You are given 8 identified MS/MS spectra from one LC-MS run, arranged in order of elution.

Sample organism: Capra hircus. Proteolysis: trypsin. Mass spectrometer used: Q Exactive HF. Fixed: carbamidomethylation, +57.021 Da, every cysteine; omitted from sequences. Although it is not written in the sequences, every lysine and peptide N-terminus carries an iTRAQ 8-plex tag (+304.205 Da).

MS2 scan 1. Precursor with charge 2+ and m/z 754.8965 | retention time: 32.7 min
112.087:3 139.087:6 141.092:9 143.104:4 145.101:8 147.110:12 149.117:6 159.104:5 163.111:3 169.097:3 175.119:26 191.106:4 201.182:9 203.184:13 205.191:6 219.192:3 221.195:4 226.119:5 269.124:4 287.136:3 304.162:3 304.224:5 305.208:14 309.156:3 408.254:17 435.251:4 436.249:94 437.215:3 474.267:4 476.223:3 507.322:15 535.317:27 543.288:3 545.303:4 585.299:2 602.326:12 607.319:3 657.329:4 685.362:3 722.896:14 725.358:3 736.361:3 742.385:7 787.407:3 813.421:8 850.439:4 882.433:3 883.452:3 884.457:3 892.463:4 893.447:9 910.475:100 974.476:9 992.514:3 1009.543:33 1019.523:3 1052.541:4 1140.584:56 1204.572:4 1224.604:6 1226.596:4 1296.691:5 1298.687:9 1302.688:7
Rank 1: MVPAGM(+15.99)GAGLER
Estimated confidence: high
Formula: C56[13C]7H109N18[15N]O19S2
Monoisotopic mass: 1507.7794 Da
Matched peaks:
112.087 3 imm. R-NH3
139.087 6 unassigned
141.092 9 unassigned
143.104 4 unassigned
145.101 8 unassigned
147.110 12 unassigned
149.117 6 unassigned
159.104 5 unassigned
163.111 3 unassigned
169.097 3 unassigned
175.119 26 y1
191.106 4 unassigned
201.182 9 unassigned
203.184 13 unassigned
205.191 6 unassigned
219.192 3 unassigned
221.195 4 unassigned
226.119 5 PAG internal
269.124 4 unassigned
287.136 3 y2-NH3
304.162 3 y2
304.224 5 unassigned
305.208 14 unassigned
309.156 3 unassigned
408.254 17 a1
435.251 4 unassigned
436.249 94 b1
437.215 3 unassigned
474.267 4 y4
476.223 3 unassigned
507.322 15 a2
535.317 27 b2
543.288 3 unassigned
545.303 4 y5
585.299 2 y6-NH3
602.326 12 y6
607.319 3 unassigned
657.329 4 unassigned
685.362 3 y7-CH4SO
722.896 14 precursor-CH4SO++
725.358 3 unassigned
736.361 3 unassigned
742.385 7 y8-CH4SO
787.407 3 unassigned
813.421 8 y9-CH4SO
850.439 4 unassigned
882.433 3 unassigned
883.452 3 unassigned
884.457 3 unassigned
892.463 4 unassigned
893.447 9 unassigned
910.475 100 y10-CH4SO
974.476 9 y10
992.514 3 unassigned
1009.543 33 y11-CH4SO
1019.523 3 unassigned
1052.541 4 unassigned
1140.584 56 unassigned
1204.572 4 unassigned
1224.604 6 unassigned
1226.596 4 unassigned
1296.691 5 unassigned
1298.687 9 unassigned
1302.688 7 unassigned

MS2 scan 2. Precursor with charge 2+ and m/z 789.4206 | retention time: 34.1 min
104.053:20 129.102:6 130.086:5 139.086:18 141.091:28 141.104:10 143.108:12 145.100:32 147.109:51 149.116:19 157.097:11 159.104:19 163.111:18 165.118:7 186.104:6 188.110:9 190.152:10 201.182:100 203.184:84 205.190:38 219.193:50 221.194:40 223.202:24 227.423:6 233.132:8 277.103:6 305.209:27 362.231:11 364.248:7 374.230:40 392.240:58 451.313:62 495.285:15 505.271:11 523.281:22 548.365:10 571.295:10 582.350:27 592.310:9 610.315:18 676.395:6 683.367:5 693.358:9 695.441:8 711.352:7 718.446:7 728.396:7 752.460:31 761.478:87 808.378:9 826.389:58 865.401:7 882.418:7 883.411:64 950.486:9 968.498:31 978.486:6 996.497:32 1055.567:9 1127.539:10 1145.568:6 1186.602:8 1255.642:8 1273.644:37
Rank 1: SMSTDGLMK
Estimated confidence: high
Formula: C52[13C]14H116N16[15N]2O21S2
Monoisotopic mass: 1576.8414 Da
Matched peaks:
104.053 20 imm. M
129.102 6 unassigned
130.086 5 unassigned
139.086 18 unassigned
141.091 28 unassigned
141.104 10 unassigned
143.108 12 unassigned
145.100 32 unassigned
147.109 51 unassigned
149.116 19 unassigned
157.097 11 unassigned
159.104 19 unassigned
163.111 18 unassigned
165.118 7 unassigned
186.104 6 unassigned
188.110 9 unassigned
190.152 10 unassigned
201.182 100 unassigned
203.184 84 unassigned
205.190 38 unassigned
219.193 50 unassigned
221.194 40 unassigned
223.202 24 unassigned
227.423 6 unassigned
233.132 8 unassigned
277.103 6 unassigned
305.209 27 cleaved tag
362.231 11 unassigned
364.248 7 a1
374.230 40 unassigned
392.240 58 b1
451.313 62 y1
495.285 15 a2
505.271 11 b2-H2O
523.281 22 b2
548.365 10 unassigned
571.295 10 unassigned
582.350 27 y2
592.310 9 b3-H2O
610.315 18 b3
676.395 6 unassigned
683.367 5 a4
693.358 9 b4-H2O
695.441 8 y3
711.352 7 b4
718.446 7 unassigned
728.396 7 unassigned
752.460 31 y4
761.478 87 unassigned
808.378 9 b5-H2O
826.389 58 b5
865.401 7 b6-H2O
882.418 7 unassigned
883.411 64 b6
950.486 9 unassigned
968.498 31 a7
978.486 6 b7-H2O
996.497 32 b7
1055.567 9 y7
1127.539 10 b8
1145.568 6 unassigned
1186.602 8 y8
1255.642 8 unassigned
1273.644 37 unassigned

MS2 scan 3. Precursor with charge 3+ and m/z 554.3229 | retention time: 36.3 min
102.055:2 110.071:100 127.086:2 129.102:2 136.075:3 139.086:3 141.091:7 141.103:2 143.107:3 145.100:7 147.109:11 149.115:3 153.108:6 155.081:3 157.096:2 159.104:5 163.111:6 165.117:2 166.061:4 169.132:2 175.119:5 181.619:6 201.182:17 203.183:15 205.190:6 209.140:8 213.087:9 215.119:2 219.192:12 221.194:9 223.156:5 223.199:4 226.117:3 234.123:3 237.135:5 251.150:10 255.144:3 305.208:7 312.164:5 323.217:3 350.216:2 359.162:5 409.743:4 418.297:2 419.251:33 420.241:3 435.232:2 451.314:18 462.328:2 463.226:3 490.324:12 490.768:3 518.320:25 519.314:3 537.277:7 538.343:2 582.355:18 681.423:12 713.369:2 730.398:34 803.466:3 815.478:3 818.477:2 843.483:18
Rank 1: NVPDLHVMK
Estimated confidence: high
Formula: C60[13C]14H125N19[15N]2O19S
Monoisotopic mass: 1659.9592 Da
Matched peaks:
102.055 2 unassigned
110.071 100 imm. H
127.086 2 unassigned
129.102 2 unassigned
136.075 3 unassigned
139.086 3 unassigned
141.091 7 unassigned
141.103 2 unassigned
143.107 3 unassigned
145.100 7 unassigned
147.109 11 unassigned
149.115 3 unassigned
153.108 6 unassigned
155.081 3 unassigned
157.096 2 unassigned
159.104 5 unassigned
163.111 6 unassigned
165.117 2 unassigned
166.061 4 unassigned
169.132 2 unassigned
175.119 5 unassigned
181.619 6 unassigned
201.182 17 unassigned
203.183 15 unassigned
205.190 6 unassigned
209.140 8 HV-CO internal
213.087 9 PD internal
215.119 2 unassigned
219.192 12 unassigned
221.194 9 unassigned
223.156 5 LH-CO internal
223.199 4 unassigned
226.117 3 unassigned
234.123 3 unassigned
237.135 5 HV internal
251.150 10 LH internal
255.144 3 unassigned
305.208 7 cleaved tag
312.164 5 unassigned
323.217 3 unassigned
350.216 2 LHV internal
359.162 5 unassigned
409.743 4 y4++
418.297 2 unassigned
419.251 33 b1
420.241 3 unassigned
435.232 2 unassigned
451.314 18 y1
462.328 2 unassigned
463.226 3 PDLH internal
490.324 12 a2
490.768 3 b6++
518.320 25 b2
519.314 3 unassigned
537.277 7 unassigned
538.343 2 unassigned
582.355 18 y2
681.423 12 y3
713.369 2 b4-NH3
730.398 34 b4
803.466 3 unassigned
815.478 3 unassigned
818.477 2 y4
843.483 18 b5

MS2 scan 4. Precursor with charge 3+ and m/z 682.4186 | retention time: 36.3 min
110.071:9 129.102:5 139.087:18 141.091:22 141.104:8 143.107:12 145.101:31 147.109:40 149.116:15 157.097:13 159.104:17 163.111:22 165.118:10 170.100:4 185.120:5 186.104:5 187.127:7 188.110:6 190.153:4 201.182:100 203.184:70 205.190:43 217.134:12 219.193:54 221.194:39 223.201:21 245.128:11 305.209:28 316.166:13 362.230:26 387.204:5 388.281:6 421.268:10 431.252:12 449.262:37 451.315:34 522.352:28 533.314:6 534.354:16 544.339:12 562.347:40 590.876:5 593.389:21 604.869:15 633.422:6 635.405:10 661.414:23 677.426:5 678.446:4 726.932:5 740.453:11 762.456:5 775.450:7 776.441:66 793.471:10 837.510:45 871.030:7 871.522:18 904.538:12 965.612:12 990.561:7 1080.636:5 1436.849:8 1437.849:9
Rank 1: GSLVDKPFAAK
Estimated confidence: high
Formula: C73[13C]21H157N22[15N]3O24
Monoisotopic mass: 2044.2449 Da
Matched peaks:
110.071 9 unassigned
129.102 5 unassigned
139.087 18 unassigned
141.091 22 unassigned
141.104 8 unassigned
143.107 12 unassigned
145.101 31 unassigned
147.109 40 unassigned
149.116 15 unassigned
157.097 13 unassigned
159.104 17 unassigned
163.111 22 unassigned
165.118 10 unassigned
170.100 4 unassigned
185.120 5 unassigned
186.104 5 unassigned
187.127 7 unassigned
188.110 6 unassigned
190.153 4 unassigned
201.182 100 unassigned
203.184 70 unassigned
205.190 43 unassigned
217.134 12 unassigned
219.193 54 unassigned
221.194 39 unassigned
223.201 21 unassigned
245.128 11 unassigned
305.209 28 cleaved tag
316.166 13 PFA internal
362.230 26 b1
387.204 5 unassigned
388.281 6 unassigned
421.268 10 a2
431.252 12 b2-H2O
449.262 37 b2
451.315 34 y1
522.352 28 y2
533.314 6 unassigned
534.354 16 a3
544.339 12 b3-H2O
562.347 40 b3
590.876 5 unassigned
593.389 21 y3
604.869 15 b6++
633.422 6 a4
635.405 10 y6++
661.414 23 b4
677.426 5 KPF internal
678.446 4 unassigned
726.932 5 b8++
740.453 11 y4
762.456 5 b9++
775.450 7 unassigned
776.441 66 b5
793.471 10 unassigned
837.510 45 y5
871.030 7 unassigned
871.522 18 unassigned
904.538 12 unassigned
965.612 12 unassigned
990.561 7 unassigned
1080.636 5 unassigned
1436.849 8 unassigned
1437.849 9 unassigned

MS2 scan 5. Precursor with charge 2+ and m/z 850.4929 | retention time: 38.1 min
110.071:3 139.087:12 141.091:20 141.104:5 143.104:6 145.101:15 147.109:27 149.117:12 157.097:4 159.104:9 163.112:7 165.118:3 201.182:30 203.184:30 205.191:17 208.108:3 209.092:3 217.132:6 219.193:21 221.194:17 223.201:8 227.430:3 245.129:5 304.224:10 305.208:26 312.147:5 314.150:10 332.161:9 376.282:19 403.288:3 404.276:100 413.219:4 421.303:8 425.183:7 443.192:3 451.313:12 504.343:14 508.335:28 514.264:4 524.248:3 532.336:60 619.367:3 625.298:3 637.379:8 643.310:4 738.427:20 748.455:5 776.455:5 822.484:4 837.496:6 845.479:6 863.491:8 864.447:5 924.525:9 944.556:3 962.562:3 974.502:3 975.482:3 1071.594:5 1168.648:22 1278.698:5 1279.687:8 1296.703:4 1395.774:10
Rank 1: VQPFSVTEGK
Estimated confidence: high
Formula: C63[13C]14H126N18[15N]2O22
Monoisotopic mass: 1698.9766 Da
Matched peaks:
110.071 3 unassigned
139.087 12 unassigned
141.091 20 unassigned
141.104 5 unassigned
143.104 6 unassigned
145.101 15 unassigned
147.109 27 unassigned
149.117 12 unassigned
157.097 4 unassigned
159.104 9 unassigned
163.112 7 unassigned
165.118 3 unassigned
201.182 30 unassigned
203.184 30 unassigned
205.191 17 unassigned
208.108 3 unassigned
209.092 3 unassigned
217.132 6 PF-CO internal
219.193 21 unassigned
221.194 17 unassigned
223.201 8 unassigned
227.430 3 unassigned
245.129 5 PF internal
304.224 10 unassigned
305.208 26 unassigned
312.147 5 unassigned
314.150 10 PFS-H2O internal
332.161 9 PFS internal
376.282 19 a1
403.288 3 unassigned
404.276 100 b1
413.219 4 unassigned
421.303 8 unassigned
425.183 7 unassigned
443.192 3 unassigned
451.313 12 y1
504.343 14 a2
508.335 28 y2
514.264 4 unassigned
524.248 3 unassigned
532.336 60 b2
619.367 3 y3-H2O
625.298 3 unassigned
637.379 8 y3
643.310 4 unassigned
738.427 20 y4
748.455 5 unassigned
776.455 5 b4
822.484 4 unassigned
837.496 6 y5
845.479 6 b5-H2O
863.491 8 b5
864.447 5 unassigned
924.525 9 y6
944.556 3 b6-H2O
962.562 3 b6
974.502 3 unassigned
975.482 3 unassigned
1071.594 5 y7
1168.648 22 y8
1278.698 5 y9-H2O
1279.687 8 y9-NH3
1296.703 4 y9
1395.774 10 unassigned

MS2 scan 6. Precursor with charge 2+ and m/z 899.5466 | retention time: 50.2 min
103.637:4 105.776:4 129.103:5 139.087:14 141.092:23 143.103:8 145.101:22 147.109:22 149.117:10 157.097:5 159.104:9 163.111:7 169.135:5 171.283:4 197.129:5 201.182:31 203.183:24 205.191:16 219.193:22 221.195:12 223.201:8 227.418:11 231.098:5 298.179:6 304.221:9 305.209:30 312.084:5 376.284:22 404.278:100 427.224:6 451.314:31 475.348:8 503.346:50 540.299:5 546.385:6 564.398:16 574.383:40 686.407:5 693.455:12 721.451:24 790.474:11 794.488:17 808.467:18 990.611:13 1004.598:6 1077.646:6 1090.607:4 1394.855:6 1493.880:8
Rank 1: VVAFSPVTELK
Estimated confidence: high
Formula: C70[13C]14H140N18[15N]2O22
Monoisotopic mass: 1797.0861 Da
Matched peaks:
103.637 4 unassigned
105.776 4 unassigned
129.103 5 unassigned
139.087 14 unassigned
141.092 23 unassigned
143.103 8 unassigned
145.101 22 unassigned
147.109 22 unassigned
149.117 10 unassigned
157.097 5 unassigned
159.104 9 unassigned
163.111 7 unassigned
169.135 5 unassigned
171.283 4 unassigned
197.129 5 PV internal
201.182 31 unassigned
203.183 24 unassigned
205.191 16 unassigned
219.193 22 unassigned
221.195 12 unassigned
223.201 8 unassigned
227.418 11 unassigned
231.098 5 TE internal
298.179 6 unassigned
304.221 9 unassigned
305.209 30 cleaved tag
312.084 5 unassigned
376.284 22 a1
404.278 100 b1
427.224 6 unassigned
451.314 31 y1
475.348 8 a2
503.346 50 b2
540.299 5 PVTEL internal
546.385 6 a3
564.398 16 y2
574.383 40 b3
686.407 5 unassigned
693.455 12 a4
721.451 24 b4
790.474 11 b5-H2O
794.488 17 y4
808.467 18 unassigned
990.611 13 y6
1004.598 6 b7
1077.646 6 y7
1090.607 4 unassigned
1394.855 6 unassigned
1493.880 8 unassigned

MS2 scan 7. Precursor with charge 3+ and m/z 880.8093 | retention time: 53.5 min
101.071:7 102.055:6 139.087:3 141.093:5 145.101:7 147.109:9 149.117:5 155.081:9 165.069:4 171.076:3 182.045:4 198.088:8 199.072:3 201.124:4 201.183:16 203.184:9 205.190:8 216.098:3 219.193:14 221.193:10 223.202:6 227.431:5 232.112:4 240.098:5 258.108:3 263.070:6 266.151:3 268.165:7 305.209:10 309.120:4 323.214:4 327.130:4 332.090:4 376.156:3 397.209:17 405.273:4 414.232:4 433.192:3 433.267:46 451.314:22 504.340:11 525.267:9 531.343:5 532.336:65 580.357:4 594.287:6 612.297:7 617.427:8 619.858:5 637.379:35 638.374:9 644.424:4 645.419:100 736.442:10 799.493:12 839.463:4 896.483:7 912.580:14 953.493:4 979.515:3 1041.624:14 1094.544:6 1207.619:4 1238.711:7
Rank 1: QVIPGLEQSLLDM(+15.99)CVGEK
Estimated confidence: high
Formula: C100[13C]14H194N28[15N]2O36S2
Monoisotopic mass: 2639.4124 Da
Matched peaks:
101.071 7 imm. Q
102.055 6 imm. E
139.087 3 unassigned
141.093 5 unassigned
145.101 7 unassigned
147.109 9 unassigned
149.117 5 unassigned
155.081 9 PG internal
165.069 4 unassigned
171.076 3 unassigned
182.045 4 unassigned
198.088 8 QS-H2O internal
199.072 3 unassigned
201.124 4 SL internal
201.183 16 unassigned
203.184 9 unassigned
205.190 8 unassigned
216.098 3 QS internal
219.193 14 unassigned
221.193 10 unassigned
223.202 6 unassigned
227.431 5 unassigned
232.112 4 unassigned
240.098 5 EQ-H2O internal
258.108 3 EQ internal
263.070 6 DM(+15.99) internal
266.151 3 unassigned
268.165 7 IPG internal
305.209 10 cleaved tag
309.120 4 unassigned
323.214 4 unassigned
327.130 4 unassigned
332.090 4 unassigned
376.156 3 unassigned
397.209 17 PGLE internal
405.273 4 a1
414.232 4 unassigned
433.192 3 unassigned
433.267 46 b1
451.314 22 y1
504.340 11 a2
525.267 9 PGLEQ internal
531.343 5 unassigned
532.336 65 b2
580.357 4 y2
594.287 6 unassigned
612.297 7 PGLEQS internal
617.427 8 a3
619.858 5 unassigned
637.379 35 y3
638.374 9 unassigned
644.424 4 unassigned
645.419 100 b3
736.442 10 y4
799.493 12 b5
839.463 4 unassigned
896.483 7 y5
912.580 14 b6
953.493 4 unassigned
979.515 3 y6-CH4SO
1041.624 14 b7
1094.544 6 y7-CH4SO
1207.619 4 y8-CH4SO
1238.711 7 b9-H2O

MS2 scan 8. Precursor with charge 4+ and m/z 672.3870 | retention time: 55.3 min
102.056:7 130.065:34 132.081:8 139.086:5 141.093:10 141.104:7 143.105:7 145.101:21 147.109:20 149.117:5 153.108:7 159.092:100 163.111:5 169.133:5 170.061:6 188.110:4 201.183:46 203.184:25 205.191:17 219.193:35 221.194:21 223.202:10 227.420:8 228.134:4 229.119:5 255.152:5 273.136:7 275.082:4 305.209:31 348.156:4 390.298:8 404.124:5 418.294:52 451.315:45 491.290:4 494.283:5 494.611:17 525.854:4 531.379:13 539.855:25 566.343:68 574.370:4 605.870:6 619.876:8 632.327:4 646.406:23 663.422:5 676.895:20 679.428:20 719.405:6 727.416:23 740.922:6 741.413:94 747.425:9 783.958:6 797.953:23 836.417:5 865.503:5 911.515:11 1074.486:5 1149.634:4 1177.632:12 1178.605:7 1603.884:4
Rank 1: ILDKCNEIINWLDK
Estimated confidence: high
Formula: C100[13C]21H200N29[15N]3O33S
Monoisotopic mass: 2685.5292 Da
Matched peaks:
102.056 7 imm. E
130.065 34 unassigned
132.081 8 unassigned
139.086 5 unassigned
141.093 10 unassigned
141.104 7 unassigned
143.105 7 unassigned
145.101 21 unassigned
147.109 20 unassigned
149.117 5 unassigned
153.108 7 unassigned
159.092 100 imm. W
163.111 5 unassigned
169.133 5 unassigned
170.061 6 unassigned
188.110 4 unassigned
201.183 46 unassigned
203.184 25 unassigned
205.191 17 unassigned
219.193 35 unassigned
221.194 21 unassigned
223.202 10 unassigned
227.420 8 unassigned
228.134 4 IN internal
229.119 5 LD internal
255.152 5 unassigned
273.136 7 unassigned
275.082 4 CN internal
305.209 31 cleaved tag
348.156 4 unassigned
390.298 8 a1
404.124 5 CNE internal
418.294 52 b1
451.315 45 y1
491.290 4 unassigned
494.283 5 unassigned
494.611 17 unassigned
525.854 4 unassigned
531.379 13 b2
539.855 25 b4++
566.343 68 y2
574.370 4 unassigned
605.870 6 unassigned
619.876 8 b5++
632.327 4 unassigned
646.406 23 b3
663.422 5 unassigned
676.895 20 b6++
679.428 20 y3
719.405 6 unassigned
727.416 23 unassigned
740.922 6 unassigned
741.413 94 b7++
747.425 9 unassigned
783.958 6 unassigned
797.953 23 b8++
836.417 5 KCNE internal
865.503 5 y4
911.515 11 b10++
1074.486 5 unassigned
1149.634 4 unassigned
1177.632 12 unassigned
1178.605 7 unassigned
1603.884 4 unassigned